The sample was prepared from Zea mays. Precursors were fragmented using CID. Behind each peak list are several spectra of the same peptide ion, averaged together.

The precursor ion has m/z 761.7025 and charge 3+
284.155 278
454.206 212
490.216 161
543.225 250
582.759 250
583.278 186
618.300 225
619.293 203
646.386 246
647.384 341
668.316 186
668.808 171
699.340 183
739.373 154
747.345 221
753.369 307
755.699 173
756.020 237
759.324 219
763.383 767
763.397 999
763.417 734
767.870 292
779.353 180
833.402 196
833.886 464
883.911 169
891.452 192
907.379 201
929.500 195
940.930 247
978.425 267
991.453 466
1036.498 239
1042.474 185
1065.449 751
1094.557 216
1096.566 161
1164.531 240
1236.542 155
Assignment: STLTNTMSLVAVSAC(+57.02)GHVFC(+57.02)K, high
Theoretical neutral mass: 2282.0857 Da | Matched intensity: 35% | Order taken from the database: S1-L3, S8-A11, G16-V18, F19-K21
Explained peaks:
b3-H2O: 284.155
y3: 454.206
y10^2+: 582.759
b6: 618.300
y6: 747.345
prec-H2O^3+: 755.699
prec-NH3^3+: 756.020
y14^2+: 767.870
y16^2+: 883.911
y7: 907.379
y17^2+: 940.930
y8: 978.425
y18^2+: 991.453
y9: 1065.449